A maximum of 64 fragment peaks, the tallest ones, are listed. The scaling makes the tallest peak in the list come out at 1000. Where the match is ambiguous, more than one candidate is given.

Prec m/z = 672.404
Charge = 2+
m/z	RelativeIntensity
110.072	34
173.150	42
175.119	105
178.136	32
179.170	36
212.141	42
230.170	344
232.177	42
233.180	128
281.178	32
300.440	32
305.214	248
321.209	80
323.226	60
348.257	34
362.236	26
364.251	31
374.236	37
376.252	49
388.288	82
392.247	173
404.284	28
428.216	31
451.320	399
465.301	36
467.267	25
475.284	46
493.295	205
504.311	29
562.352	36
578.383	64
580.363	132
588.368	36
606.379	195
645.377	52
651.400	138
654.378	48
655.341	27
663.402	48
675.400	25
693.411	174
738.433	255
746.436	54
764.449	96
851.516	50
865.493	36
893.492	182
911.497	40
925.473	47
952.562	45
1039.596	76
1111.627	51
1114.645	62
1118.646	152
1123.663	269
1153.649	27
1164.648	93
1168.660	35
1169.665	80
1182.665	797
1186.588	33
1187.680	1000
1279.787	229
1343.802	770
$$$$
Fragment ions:
m/z 451.320: y1 +K(+304.21)
m/z 580.363: y2 +E
m/z 651.400: y3 +A
m/z 738.433: y4 +S
m/z 851.516: y5 +I
m/z 952.562: y6 +T
m/z 392.247: b1 +(+304.21)-S
m/z 493.295: b2 +T
m/z 606.379: b3 +I
m/z 693.411: b4 +S
m/z 764.449: b5 +A
m/z 893.492: b6 +E
m/z 562.352: y2-H2O
m/z 475.284: b2-H2O
m/z 588.368: b3-H2O
m/z 675.400: b4-H2O
m/z 746.436: b5-H2O
m/z 364.251: a1
m/z 465.301: a2
m/z 578.383: a3
m/z 865.493: a6
m/z 663.402: prec-H2O²⁺
m/z 1343.802: prec
m/z 305.214: intact tag
Peptide matches:
  (+304.21)-STISAEK(+304.21)	99%
Matched intensity: 44%; Protein: Complement factor H-related protein 2 (CFHR2, P36980); Precursor neutral mass: 1342.793 Da

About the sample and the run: Sample species: Homo sapiens. Protein cleavage by trypsin. Recorded on Q Exactive HF-X. Peaks come from MaxQuant's processed lists, in which most multiply charged fragments are given as 1+.